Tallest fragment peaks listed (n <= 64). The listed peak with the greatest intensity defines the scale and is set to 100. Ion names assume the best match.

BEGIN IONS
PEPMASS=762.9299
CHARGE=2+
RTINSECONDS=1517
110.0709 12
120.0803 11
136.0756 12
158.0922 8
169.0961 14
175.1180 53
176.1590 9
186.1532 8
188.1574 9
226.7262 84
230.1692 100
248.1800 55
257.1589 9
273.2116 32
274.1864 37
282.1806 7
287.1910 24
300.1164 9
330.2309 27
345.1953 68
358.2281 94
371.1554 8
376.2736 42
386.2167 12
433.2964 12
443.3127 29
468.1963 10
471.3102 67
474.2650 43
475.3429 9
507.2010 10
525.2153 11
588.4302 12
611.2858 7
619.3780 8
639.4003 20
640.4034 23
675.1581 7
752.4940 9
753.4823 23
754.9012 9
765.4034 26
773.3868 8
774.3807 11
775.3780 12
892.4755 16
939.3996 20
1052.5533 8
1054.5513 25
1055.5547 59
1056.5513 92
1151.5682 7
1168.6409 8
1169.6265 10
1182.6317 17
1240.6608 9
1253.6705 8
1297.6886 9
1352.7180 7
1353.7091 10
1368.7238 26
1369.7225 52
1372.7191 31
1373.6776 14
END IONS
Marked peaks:
m/z 175.1180: y1 +R
m/z 274.1864: y2 +V
m/z 474.2650: y4 +AE
m/z 1054.5513: y10
m/z 287.1910: b1 +[TMT6plex]-G
m/z 358.2281: b2 +A
m/z 471.3102: b3 +I
m/z 639.4003: b5 +PA
m/z 158.0922: y1-NH3
m/z 257.1589: y2-NH3
m/z 330.2309: a2
m/z 443.3127: a3
m/z 282.1806: internal AIP
m/z 300.1164: internal PSD
m/z 371.1554: internal PSDA
m/z 230.1692: cleaved tag
Match: [TMT6plex]-GAIPALPSDAEVR
Conf.: high
Mods: a TMT 6/10/11-plex tag on the N-terminus
Chemical formula: C64[13C]4H114N17[15N]O21
Precursor error: -3.8 ppm
Matched intensity: 37%
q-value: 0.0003
Species: Arabidopsis thaliana
Measured neutral mass: 1523.845 Da

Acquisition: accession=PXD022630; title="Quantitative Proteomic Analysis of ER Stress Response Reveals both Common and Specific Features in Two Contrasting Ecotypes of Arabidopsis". Biological source: Arabidopsis thaliana. Recorded for this sample: material: whole seedlings. The proteins were cleaved with trypsin. Note that the data were acquired on Q Exactive with HCD fragmentation.